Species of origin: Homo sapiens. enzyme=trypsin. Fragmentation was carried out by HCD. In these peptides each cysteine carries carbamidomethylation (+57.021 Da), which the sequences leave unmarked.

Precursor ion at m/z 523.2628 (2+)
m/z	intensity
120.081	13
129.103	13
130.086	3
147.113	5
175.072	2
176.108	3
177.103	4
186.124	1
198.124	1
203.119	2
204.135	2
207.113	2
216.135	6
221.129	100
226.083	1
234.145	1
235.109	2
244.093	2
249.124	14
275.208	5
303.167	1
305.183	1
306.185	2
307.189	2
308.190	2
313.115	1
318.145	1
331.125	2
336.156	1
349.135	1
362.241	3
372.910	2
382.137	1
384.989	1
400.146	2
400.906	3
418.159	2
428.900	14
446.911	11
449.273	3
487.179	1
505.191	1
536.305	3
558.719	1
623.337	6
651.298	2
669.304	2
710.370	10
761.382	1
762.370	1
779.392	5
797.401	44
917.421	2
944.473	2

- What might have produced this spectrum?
  TFSSSSSSKK
Confidence: 99%

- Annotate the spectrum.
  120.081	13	imm(F)
129.103	13	y1-H2O+
130.086	3	y1-NH3+
147.113	5	y1+
175.072	2	int SS
176.108	3	unknown
177.103	4	unknown
186.124	1	unknown
198.124	1	int SK-H2O
203.119	2	unknown
204.135	2	unknown
207.113	2	int FS-CO
216.135	6	int SK
221.129	100	a2+
226.083	1	unknown
234.145	1	unknown
235.109	2	int FS
244.093	2	unknown
249.124	14	b2+
275.208	5	y2+
303.167	1	y6-H2O++
305.183	1	unknown
306.185	2	unknown
307.189	2	unknown
308.190	2	unknown
313.115	1	unknown
318.145	1	b3-H2O+
331.125	2	unknown
336.156	1	b3+
349.135	1	int SSSS
362.241	3	y3+
372.910	2	unknown
382.137	1	unknown
384.989	1	unknown
400.146	2	unknown
400.906	3	unknown
418.159	2	unknown
428.900	14	unknown
446.911	11	unknown
449.273	3	y4+
487.179	1	unknown
505.191	1	unknown
536.305	3	y5+
558.719	1	unknown
623.337	6	y6+
651.298	2	unknown
669.304	2	unknown
710.370	10	y7+
761.382	1	unknown
762.370	1	unknown
779.392	5	y8-H2O+
797.401	44	y8+
917.421	2	unknown
944.473	2	y9+

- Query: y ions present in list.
  y1, y2, y3, y4, y5, y6, y7, y8 and y9.